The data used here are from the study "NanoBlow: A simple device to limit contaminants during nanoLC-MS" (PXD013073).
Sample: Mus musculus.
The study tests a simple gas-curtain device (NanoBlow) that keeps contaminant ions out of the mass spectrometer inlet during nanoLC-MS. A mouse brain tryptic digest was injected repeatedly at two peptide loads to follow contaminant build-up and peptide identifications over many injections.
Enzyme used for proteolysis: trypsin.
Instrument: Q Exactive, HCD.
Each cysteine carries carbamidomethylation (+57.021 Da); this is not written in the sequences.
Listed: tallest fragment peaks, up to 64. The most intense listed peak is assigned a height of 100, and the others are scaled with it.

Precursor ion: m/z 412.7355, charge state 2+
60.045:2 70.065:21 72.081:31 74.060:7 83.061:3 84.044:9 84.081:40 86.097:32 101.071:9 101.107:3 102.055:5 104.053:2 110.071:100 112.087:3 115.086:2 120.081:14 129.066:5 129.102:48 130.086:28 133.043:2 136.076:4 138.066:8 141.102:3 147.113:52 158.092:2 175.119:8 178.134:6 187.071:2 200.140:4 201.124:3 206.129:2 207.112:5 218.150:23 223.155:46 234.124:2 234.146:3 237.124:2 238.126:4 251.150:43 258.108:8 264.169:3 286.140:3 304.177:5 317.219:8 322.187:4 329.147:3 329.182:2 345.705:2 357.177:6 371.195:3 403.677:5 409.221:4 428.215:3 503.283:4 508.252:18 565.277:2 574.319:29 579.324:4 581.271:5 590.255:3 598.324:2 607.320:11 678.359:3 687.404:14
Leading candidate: HLAGEVAK
Assignment confidence: 99%
Mods: none | Theoretical neutral mass: 823.4552 Da | Mass error: +1.5 ppm | Backbone bonds with an ion: 6 of 7 | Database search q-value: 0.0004 | Species: Mus musculus | Neutral mass: 823.456 Da | Stretches of unproven order: G4-E5
Assignments: imm V at 72.08; imm E-18 at 84.04; imm K-17 at 84.08; imm L/I at 86.10; internal AG-28 at 101.07; imm K at 101.11; imm E at 102.06; imm H at 110.07; internal AG at 129.07; y1-18 at 129.10; y1-17 at 130.09; y1 at 147.11; internal GE at 187.07; y2-18 at 200.14; y2-17 at 201.12; y2 at 218.15; a2 at 223.16; b2 at 251.15; internal AGE at 258.11; internal GEV at 286.14; b3-18 at 304.18; y3 at 317.22; b3 at 322.19; internal AGEV at 357.18; internal LAGE at 371.20; y5 at 503.28; b5 at 508.25; y6 at 574.32; a6 at 579.32; b6 at 607.32; b7 at 678.36; y7 at 687.40